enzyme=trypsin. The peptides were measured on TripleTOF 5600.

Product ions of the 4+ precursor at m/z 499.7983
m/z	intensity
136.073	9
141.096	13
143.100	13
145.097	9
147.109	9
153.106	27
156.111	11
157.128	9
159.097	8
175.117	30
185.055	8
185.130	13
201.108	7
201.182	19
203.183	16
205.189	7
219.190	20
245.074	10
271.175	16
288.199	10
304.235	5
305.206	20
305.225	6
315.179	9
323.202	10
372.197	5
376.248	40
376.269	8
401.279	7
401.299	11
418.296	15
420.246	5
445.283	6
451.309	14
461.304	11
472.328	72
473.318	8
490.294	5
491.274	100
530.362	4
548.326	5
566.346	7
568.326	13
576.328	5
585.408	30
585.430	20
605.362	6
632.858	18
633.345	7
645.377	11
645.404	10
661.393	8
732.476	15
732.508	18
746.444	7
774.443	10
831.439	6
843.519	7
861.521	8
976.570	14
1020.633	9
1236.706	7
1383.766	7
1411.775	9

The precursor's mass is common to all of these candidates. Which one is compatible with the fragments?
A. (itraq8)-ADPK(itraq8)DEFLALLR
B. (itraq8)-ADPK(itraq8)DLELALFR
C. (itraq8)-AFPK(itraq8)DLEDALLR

It's A: (itraq8)-ADPK(itraq8)DEFLALLR. Matching b and y ions: 12 for A, 6 for B and 4 for C.

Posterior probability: 0.99
Interpreted peaks:
y1 175.117
y2 288.199
y4 472.328
y5 585.408
y6 732.476
y7 861.521
b1 376.248
b2 491.274
b4 1020.633
b5(2+) 568.326
b6(2+) 632.858
b7 1411.775
y2-NH3 271.175
y7-H2O 843.519
a7 1383.766
internal LA 185.130
internal DE 245.074
internal FLAL 445.283
internal PK(itraq8) 530.362